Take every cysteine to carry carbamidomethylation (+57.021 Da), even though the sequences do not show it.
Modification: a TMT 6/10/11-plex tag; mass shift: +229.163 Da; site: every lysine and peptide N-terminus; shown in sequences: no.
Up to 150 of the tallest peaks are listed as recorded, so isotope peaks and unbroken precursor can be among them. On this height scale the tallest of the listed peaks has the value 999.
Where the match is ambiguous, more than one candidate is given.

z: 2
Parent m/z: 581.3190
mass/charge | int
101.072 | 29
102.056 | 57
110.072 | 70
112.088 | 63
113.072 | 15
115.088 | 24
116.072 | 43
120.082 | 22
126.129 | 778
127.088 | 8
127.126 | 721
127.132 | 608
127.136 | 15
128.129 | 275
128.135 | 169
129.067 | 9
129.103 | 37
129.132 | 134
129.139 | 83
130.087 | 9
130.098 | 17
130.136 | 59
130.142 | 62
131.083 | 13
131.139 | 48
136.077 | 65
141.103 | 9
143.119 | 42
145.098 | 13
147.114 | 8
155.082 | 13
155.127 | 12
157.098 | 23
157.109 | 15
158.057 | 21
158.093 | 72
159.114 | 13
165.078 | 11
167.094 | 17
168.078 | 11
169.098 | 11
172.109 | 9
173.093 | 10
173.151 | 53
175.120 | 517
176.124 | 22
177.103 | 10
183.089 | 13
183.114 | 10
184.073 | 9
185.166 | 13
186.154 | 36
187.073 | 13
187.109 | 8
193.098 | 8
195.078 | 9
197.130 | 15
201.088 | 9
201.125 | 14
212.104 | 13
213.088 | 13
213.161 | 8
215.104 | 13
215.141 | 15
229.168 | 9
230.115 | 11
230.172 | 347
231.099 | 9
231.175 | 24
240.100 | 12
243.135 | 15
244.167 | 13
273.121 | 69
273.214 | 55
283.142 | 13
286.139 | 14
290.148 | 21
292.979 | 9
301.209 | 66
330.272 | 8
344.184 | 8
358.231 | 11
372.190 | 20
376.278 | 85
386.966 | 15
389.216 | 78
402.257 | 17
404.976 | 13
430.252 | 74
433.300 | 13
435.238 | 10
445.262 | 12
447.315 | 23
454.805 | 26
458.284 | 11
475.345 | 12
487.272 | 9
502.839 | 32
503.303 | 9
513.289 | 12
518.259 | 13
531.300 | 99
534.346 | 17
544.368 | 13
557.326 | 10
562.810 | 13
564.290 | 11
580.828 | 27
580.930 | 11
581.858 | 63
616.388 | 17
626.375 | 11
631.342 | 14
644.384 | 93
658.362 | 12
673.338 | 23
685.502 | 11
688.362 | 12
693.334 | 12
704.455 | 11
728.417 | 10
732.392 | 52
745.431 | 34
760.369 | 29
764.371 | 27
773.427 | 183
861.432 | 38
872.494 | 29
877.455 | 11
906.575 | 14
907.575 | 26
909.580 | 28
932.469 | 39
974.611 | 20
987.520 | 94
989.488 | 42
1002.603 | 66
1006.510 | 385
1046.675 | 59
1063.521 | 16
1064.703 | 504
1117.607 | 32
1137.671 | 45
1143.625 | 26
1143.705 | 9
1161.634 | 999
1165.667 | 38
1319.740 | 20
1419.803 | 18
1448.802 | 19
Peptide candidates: {"AQ[Deamidated]TLEVDR": "almost certain, 99%"}
PTMs: deamidation on Q2
Calculated mass: 1160.6240 Da
Error: -0.5 ppm
Bonds covered: 7 of 7
Source protein: Dihydrolipoyl dehydrogenase (odhL, P52992)
Protein's organism: Cupriavidus necator
Fragment annotation: 1161.634 -> p | 126.129 -> tag reporter | 127.126 -> tag reporter | 127.132 -> tag reporter | 175.120 -> y1 | 230.172 -> intact tag | 128.129 -> tag reporter | 773.427 -> b5 | 128.135 -> tag reporter | 129.132 -> tag reporter | 531.300 -> b3 | 987.520 -> b7 | 644.384 -> b4 | 129.139 -> tag reporter | 389.216 -> y3 | 430.252 -> b2 | 158.093 -> y1-NH3 | 273.121 -> y2-NH3 | 301.209 -> b1 | 112.088 -> Imm-R-NH3 | 130.142 -> tag reporter | 130.136 -> tag reporter | 102.056 -> Imm-E | 273.214 -> a1 | 732.392 -> y6 | 131.139 -> tag reporter | 861.432 -> y7 | 745.431 -> a5 | 872.494 -> b6 | 231.175 -> intact tag 13C | 176.124 -> y1 13C | 290.148 -> y2 | 372.190 -> y3-NH3 | 402.257 -> a2 | 616.388 -> a4 | 157.109 -> y1-H2O | 127.136 -> tag reporter | 631.342 -> y5 | 518.259 -> y4 | 513.289 -> b3-H2O | 626.375 -> b4-H2O | 503.303 -> a3 | 344.184 -> int Q[Deamidated]TL

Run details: The sample was taken from Cupriavidus necator H16. Cells lysed in urea or heated over a 30–100 °C gradient then lysed; tryptic digestion, TMT-10plex labelling for thermal profiling; nano-LC C18, 300 min gradient; Q Exactive positive mode, top-12 DDA HCD; MaxQuant search. Sample conditions: strain: H16; material: cells. Protease for the digest: trypsin. Run on Q Exactive. These are deconvoluted peaks, so an ion of higher charge, the precursor included, can appear at its 1+ m/z.